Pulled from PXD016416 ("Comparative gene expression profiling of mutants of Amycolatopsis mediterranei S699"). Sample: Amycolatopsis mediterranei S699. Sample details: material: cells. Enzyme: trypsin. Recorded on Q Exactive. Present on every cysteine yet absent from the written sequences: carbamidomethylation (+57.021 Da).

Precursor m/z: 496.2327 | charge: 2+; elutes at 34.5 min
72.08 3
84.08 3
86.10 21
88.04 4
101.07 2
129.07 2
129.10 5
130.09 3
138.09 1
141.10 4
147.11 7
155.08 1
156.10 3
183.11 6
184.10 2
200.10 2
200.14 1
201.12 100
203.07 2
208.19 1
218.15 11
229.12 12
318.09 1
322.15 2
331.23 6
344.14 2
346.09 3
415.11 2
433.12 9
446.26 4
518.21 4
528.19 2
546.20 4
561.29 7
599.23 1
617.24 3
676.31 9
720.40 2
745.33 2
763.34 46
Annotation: 84.08 is Imm-K-NH3; 86.10 is Imm-L/I; 88.04 is a1; 129.10 is y1-H2O; 130.09 is y1-NH3; 147.11 is y1; 200.14 is y2-H2O; 201.12 is a2; 203.07 is internal-SD; 218.15 is y2; 229.12 is b2; 318.09 is internal-SDD; 331.23 is y3; 344.14 is internal-DDL; 346.09 is internal-DDD; 433.12 is internal-SDDD; 446.26 is y4; 518.21 is a5; 528.19 is b5-H2O; 546.20 is b5; 561.29 is y5; 676.31 is y6; 745.33 is y7-H2O; 763.34 is y7
Ranked matches:
1. DLSDDDLAK | 99%
Modified residues: none
Chemical formula: C40H66N10O19
Theoretical neutral mass: 990.4506 Da
Mass error: +0.3 ppm
Explained intensity: 88%
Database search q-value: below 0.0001
Protein: Small ribosomal subunit protein uS13 (rpsM, A0A9R0NRE2)
Residues: 33-41
Measured neutral mass: 990.451 Da
Stretches of unproven order: D1-L2